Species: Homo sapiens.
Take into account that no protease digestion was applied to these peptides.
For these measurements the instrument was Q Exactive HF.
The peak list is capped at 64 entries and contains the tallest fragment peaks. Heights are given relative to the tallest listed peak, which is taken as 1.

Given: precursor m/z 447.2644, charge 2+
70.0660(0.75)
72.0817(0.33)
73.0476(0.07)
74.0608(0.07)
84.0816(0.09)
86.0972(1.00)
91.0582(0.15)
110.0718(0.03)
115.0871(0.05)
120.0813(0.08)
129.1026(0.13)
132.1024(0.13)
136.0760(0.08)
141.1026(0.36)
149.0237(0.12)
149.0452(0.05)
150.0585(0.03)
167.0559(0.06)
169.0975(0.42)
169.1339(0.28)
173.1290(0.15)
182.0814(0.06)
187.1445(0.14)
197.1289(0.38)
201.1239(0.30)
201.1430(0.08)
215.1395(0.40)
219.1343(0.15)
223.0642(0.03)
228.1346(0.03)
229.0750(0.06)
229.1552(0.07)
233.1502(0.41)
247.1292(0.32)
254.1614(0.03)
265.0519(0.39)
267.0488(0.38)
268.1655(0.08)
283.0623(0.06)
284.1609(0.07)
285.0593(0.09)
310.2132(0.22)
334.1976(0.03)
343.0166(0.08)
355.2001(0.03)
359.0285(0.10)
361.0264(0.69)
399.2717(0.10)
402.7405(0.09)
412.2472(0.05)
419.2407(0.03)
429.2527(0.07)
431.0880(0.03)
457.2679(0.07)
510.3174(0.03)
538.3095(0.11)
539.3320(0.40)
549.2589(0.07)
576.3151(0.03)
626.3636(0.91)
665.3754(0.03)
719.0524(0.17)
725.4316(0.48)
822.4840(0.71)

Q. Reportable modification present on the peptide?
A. No modification to report.

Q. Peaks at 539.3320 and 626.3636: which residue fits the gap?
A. They sit 87.0316 apart, and that matches serine (S) (residue mass 87.0320).

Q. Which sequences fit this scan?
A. APVSPRPGL, fairly confident

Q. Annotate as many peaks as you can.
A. Imm-P 70.07, Imm-V 72.08, Imm-L/I 86.10, y1 132.10, a2 141.10, b2 169.10, int(PV-CO) 169.13, int(PV) 197.13, int(PR) 254.16, b3 268.17, int(PVS) 284.16, b4 355.20, y8-H2O^2+ 402.74, y5 539.33, y6 626.36, y7 725.43, y8 822.48

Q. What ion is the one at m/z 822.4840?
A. The annotation at m/z 822.4840 is y8, which stands for the last 8 residues (PVSPRPGL), charge 1+.